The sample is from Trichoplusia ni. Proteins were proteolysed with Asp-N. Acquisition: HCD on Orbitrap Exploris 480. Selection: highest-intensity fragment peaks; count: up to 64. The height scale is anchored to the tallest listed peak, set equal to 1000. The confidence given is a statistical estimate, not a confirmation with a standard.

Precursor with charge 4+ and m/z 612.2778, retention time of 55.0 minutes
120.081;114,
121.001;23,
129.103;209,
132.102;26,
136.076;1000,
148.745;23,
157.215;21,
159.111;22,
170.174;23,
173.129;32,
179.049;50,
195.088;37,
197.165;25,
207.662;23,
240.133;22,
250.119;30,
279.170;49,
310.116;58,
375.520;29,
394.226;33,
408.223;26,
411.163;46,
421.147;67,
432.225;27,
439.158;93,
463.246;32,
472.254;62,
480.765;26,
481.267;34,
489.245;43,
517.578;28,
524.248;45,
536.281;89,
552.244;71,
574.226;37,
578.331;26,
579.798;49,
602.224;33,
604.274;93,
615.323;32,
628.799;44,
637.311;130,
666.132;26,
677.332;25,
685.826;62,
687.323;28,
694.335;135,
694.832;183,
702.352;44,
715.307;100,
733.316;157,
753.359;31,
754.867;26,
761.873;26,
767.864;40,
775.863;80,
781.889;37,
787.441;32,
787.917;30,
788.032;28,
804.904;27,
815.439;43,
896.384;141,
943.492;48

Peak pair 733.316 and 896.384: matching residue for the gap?
The step is 163.068; tyrosine (Y) has residue mass 163.063 and matches it.

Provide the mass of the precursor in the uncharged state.
Take the m/z, subtract 1.00728, multiply what remains by 4, and you get 2445.082 Da.

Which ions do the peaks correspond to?
432.225: y3 +HLY, 489.245: y4 +G, 604.274: y5 +D, 733.316: y6 +E, 896.384: y7 +Y, 615.323: b5, 702.352: b6 +S, 815.439: b7 +I, 408.223: b7 2+, 943.492: b8 +Q, 472.254: b8 2+, 536.281: b9 2+ +Q, 579.798: b10 2+ +S, 637.311: b11 2+ +D, 694.335: b12 2+ +N, 775.863: b13 2+ +Y, 517.578: b13 3+, 715.307: y6-H2O, 463.246: b8-H2O 2+, 628.799: b11-NH3 2+, 685.826: b12-NH3 2+, 787.441: a7, 195.088: GH internal, 310.116: DGH internal, 439.158: EDGH internal, 136.076: Imm-Y, 694.832: b12 2+ 13C

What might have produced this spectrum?
DKRSQSIQQSDNYYEDGHLY - firm, 99%

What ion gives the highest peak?
m/z 136.076 = Imm-Y; the immonium ion of tyrosine.

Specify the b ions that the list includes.
b5, b6, b7, b8, b9, b10, b11, b12 and b13.

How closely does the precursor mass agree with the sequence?
From the calculated m/z, 612.2781, an error of -0.5 ppm follows.